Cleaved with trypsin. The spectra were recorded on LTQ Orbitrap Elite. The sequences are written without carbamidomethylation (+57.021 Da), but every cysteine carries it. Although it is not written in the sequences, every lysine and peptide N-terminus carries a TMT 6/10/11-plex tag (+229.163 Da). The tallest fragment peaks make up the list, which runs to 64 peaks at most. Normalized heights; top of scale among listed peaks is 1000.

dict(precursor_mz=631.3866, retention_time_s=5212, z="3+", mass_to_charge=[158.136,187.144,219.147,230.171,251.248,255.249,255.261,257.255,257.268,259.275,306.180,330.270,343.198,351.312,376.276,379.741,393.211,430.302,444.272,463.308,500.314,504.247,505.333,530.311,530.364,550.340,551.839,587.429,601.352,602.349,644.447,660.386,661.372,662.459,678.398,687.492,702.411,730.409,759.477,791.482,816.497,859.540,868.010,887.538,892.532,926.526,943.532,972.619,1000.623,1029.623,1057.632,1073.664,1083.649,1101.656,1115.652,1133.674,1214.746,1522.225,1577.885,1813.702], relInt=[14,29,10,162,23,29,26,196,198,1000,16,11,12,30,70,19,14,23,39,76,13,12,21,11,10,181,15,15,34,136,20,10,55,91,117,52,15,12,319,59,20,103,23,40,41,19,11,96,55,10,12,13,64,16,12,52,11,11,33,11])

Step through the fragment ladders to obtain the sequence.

A precursor at m/z 631.3866 with charge 3+ means a neutral mass of 1891.138 Da.

The y ions, taken from the C-terminus, build up from water plus a proton (19.018):
y1 376.276: +357.258 = K(+229.16)
y2 463.308: +87.032 = S
y3 550.340: +87.032 = S
y4 678.398: +128.058 = Q
y5 791.482: +113.084 = L/I
y6 892.532: +101.050 = T
y ion 1133.674: +241.142 = possibly L/I + Q
From the end of the y ladder to the whole peptide (MH+): 758.47 = a gap, not read here

In the b series, reading runs from the N-terminus and begins at a proton (1.007):
b1 587.429: +586.422 = K(+229.16) with the terminal +229.16
b2 644.447: +57.018 = G
b3 759.477: +115.030 = tentatively D
b4 816.497: +57.020 = G
b5 887.538: +71.041 = A
b6 1000.623: +113.085 = L/I
b8 1214.746: +214.123 = possibly L/I + T

The steps fix KG(115.030 Da)GALTLQSSK, where a mass stands for residues that they leave open. L = Leu or Ile.

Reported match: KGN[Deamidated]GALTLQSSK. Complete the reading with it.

The gap of 115.030 is N[Deamidated], calculated 115.027.
Whole peptide: calculated 1891.135 Da, measured 1891.138.

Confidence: near certain, 99%
Assignments:
376.276	y1
463.308	y2
550.340	y3
678.398	y4
791.482	y5
892.532	y6
1133.674	y9
587.429	b1
644.447	b2
759.477	b3
816.497	b4
887.538	b5
444.272	b5²⁺
1000.623	b6
1214.746	b8
660.386	y4-H2O
661.372	y4-NH3
530.311	y8-NH3²⁺
1083.649	b7-H2O
859.540	a5
972.619	a6
343.198	internal TLQ
230.171	whole tag